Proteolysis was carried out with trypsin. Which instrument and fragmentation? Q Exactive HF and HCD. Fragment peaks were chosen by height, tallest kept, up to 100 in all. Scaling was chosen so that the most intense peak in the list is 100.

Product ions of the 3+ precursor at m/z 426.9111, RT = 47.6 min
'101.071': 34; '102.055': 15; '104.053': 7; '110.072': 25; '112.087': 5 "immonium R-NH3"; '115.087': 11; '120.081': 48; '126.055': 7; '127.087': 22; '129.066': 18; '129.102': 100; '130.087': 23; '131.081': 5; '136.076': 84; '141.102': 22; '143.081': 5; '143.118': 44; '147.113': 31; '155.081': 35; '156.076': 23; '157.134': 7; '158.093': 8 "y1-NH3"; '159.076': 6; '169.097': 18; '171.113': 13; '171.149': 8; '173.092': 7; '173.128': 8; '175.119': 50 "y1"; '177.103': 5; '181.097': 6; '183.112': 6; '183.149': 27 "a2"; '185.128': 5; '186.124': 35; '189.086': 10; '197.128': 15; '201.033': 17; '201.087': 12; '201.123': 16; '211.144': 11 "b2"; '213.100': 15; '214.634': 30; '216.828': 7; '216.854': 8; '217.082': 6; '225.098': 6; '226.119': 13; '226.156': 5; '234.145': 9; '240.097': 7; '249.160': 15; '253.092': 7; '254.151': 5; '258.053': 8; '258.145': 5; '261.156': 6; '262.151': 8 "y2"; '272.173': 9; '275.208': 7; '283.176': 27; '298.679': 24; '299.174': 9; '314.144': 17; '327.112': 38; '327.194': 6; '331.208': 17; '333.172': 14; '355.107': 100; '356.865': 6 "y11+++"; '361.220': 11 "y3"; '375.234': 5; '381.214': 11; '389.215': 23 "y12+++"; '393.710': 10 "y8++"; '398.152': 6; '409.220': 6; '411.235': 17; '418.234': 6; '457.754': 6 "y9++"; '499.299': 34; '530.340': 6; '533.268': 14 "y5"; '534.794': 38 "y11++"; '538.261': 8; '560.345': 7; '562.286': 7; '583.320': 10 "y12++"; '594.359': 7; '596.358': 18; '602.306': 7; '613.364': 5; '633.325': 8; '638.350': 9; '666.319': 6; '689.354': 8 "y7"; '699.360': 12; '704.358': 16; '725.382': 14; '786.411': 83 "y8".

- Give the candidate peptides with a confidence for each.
    LPPGKPGVGDVSR 99%